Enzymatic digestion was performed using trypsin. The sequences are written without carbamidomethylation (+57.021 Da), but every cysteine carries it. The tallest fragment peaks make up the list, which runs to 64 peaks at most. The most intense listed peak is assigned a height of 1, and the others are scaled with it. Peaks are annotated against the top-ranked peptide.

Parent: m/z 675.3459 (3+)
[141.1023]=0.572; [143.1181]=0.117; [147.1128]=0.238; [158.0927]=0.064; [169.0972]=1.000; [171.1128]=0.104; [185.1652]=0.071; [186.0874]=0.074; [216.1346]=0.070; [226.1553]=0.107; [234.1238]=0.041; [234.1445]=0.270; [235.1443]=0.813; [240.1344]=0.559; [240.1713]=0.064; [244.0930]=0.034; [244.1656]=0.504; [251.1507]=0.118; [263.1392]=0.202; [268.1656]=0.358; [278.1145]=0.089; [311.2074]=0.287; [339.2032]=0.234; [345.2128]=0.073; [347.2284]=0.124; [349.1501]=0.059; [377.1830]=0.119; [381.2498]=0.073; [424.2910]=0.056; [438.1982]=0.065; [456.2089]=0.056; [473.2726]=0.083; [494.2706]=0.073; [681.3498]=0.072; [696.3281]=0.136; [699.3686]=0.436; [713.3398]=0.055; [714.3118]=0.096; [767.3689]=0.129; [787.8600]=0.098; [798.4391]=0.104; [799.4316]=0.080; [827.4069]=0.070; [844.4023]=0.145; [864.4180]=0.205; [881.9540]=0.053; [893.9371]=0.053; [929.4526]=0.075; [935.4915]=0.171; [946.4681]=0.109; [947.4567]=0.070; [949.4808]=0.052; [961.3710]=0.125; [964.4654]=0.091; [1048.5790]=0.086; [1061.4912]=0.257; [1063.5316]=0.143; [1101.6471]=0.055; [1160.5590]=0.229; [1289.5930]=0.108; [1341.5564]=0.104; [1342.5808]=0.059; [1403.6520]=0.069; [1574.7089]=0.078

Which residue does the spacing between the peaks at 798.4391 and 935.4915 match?
The residue matching the gap of 137.0524 is histidine (H), residue mass 137.0589.

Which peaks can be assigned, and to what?
147.1128  y1+
244.1656  y2+
345.2128  y3+
473.2726  y5+
699.3686  y7+
798.4391  y8+
935.4915  y9+
1048.5790  y10+
263.1392  b2+
377.1830  b3+
226.1553  y2-H2O+
235.1443  a2+
349.1501  int YNA
456.2089  int PEGAT

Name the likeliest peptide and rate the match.
VYNAYDLHLHVPEGATPK - 0.99

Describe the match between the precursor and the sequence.
Theoretical m/z = 675.3461, thus error = -0.2 ppm.

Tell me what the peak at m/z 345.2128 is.
m/z 345.2128: y3+, the last 3 residues (TPK), charge 1+.

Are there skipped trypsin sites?
Zero.